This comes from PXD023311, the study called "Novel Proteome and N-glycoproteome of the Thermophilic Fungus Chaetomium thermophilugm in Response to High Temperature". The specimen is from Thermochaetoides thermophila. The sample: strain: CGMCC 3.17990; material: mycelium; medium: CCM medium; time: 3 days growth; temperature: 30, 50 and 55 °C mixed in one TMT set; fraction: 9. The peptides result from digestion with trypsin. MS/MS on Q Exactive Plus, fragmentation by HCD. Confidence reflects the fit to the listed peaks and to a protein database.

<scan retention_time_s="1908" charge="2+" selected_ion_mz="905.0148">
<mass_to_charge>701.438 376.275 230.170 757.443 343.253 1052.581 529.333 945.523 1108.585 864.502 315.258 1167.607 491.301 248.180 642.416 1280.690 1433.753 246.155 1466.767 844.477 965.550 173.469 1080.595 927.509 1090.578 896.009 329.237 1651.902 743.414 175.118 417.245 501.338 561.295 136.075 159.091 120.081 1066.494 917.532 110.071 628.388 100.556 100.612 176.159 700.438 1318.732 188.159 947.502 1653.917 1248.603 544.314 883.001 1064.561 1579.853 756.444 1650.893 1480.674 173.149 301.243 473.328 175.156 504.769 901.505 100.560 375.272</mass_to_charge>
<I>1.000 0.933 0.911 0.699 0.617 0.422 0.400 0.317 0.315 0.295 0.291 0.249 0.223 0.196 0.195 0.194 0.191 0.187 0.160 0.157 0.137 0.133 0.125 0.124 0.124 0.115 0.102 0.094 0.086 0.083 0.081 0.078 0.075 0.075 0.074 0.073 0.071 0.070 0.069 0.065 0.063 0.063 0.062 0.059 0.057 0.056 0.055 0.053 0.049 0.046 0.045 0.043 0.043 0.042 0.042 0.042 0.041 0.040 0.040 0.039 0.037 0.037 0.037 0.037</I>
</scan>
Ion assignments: 376.275 [y1 +K(tmt)] | 491.301 [y2 +D] | 701.438 [y4 +PI] | 864.502 [y5 +Y] | 965.550 [y6 +T] | 1052.581 [y7 +S] | 1167.607 [y8 +D] | 1280.690 [y9 +L] | 1466.767 [y10 +W] | 343.253 [b1 +(tmt)-L] | 529.333 [b2 +W] | 642.416 [b3 +L] | 757.443 [b4 +D] | 844.477 [b5 +S] | 945.523 [b6 +T] | 1108.585 [b7 +Y] | 1318.732 [b9 +PI] | 1433.753 [b10 +D] | 927.509 [b6-H2O] | 1090.578 [b7-H2O] | 315.258 [a1] | 501.338 [a2] | 917.532 [a6] | 1080.595 [a7] | 896.009 [prec-H2O^2] | 136.075 [imm Y] | 159.091 [imm W] | 230.170 [intact tag]
Candidates:
  (tmt)-LWLDSTYPIDK(tmt)	0.99
PTMs: a TMT 6/10/11-plex tag on the N-terminus and a TMT 6/10/11-plex tag on K11
Monoisotopic mass: 1808.0126 Da
Error: +1.4 ppm
Bonds covered: 9 of 10
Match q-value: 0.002
Protein match: Glucanase (CTHT_0031000, G0S477)
Position in protein: 398-408
Precursor neutral mass: 1808.015 Da
Stretches of unproven order: P8-I9